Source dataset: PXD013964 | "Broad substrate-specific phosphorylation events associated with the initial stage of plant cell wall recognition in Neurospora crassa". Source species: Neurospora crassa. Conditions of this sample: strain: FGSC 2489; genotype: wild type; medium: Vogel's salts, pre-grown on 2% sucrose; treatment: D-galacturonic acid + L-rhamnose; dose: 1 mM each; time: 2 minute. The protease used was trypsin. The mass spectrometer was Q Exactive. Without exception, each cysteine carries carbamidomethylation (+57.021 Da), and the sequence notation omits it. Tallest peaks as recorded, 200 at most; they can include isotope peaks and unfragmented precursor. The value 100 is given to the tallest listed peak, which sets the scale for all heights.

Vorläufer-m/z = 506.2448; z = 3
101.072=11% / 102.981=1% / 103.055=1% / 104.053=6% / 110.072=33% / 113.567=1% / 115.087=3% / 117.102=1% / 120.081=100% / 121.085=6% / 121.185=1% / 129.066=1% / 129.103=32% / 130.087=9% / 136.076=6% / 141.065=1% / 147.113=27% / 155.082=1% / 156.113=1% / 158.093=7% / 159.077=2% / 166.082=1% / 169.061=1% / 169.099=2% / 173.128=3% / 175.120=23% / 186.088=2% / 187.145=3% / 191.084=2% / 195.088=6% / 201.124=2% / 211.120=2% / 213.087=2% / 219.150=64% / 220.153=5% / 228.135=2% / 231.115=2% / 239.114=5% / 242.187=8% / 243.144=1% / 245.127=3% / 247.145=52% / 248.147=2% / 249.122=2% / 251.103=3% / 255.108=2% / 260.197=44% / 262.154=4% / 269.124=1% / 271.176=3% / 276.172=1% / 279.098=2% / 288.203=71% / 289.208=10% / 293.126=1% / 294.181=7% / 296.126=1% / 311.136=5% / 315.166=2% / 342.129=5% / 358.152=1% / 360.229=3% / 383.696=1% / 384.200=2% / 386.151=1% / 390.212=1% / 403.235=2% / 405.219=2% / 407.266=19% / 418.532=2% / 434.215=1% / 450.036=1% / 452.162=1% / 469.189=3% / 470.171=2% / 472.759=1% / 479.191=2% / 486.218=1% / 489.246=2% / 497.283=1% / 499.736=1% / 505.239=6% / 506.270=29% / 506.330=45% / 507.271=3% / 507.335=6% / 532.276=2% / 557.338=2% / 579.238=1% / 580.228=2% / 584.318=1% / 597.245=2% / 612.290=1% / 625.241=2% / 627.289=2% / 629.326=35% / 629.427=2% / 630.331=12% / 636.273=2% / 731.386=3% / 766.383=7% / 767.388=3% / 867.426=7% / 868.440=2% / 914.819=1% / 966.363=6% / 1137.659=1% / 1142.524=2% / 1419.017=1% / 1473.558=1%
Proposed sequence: FVQGSMTHPEDLR - 0.99
PTMs: none
Chemical formula: C65H101N19O21S
Calculated monoisotopic mass: 1515.7140 Da
Mass error: -0.9 ppm
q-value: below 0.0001
Protein's organism: Neurospora crassa
Measured neutral mass: 1515.713 Da
Stretches of unproven order: F1-V2, G4-S5
Peak annotations: 120.081 imm F; 288.203 y2; 219.150 a2; 247.145 b2; 629.326 y5; 110.072 imm H; 175.120 y1; 630.331 y5 M+1; 101.072 imm Q; 289.208 y2 M+1; 158.093 y1-NH3; 766.383 y6; 867.426 y7; 104.053 imm M; 121.085 imm F M+1; 220.153 a2 M+1; 239.114 int TH; 342.129 int PED; 271.176 y2-NH3; 767.388 y6 M+1; 186.088 int QG; 228.135 int VQ; 248.147 b2 M+1; 479.191 int HPED; 532.276 y4; 403.235 y3; 315.166 y5++; 627.289 y11-NH3++; 1142.524 y10; 211.120 int TH-CO; 434.215 y7++; 383.696 y6++; 612.290 y5-NH3; 499.736 y8++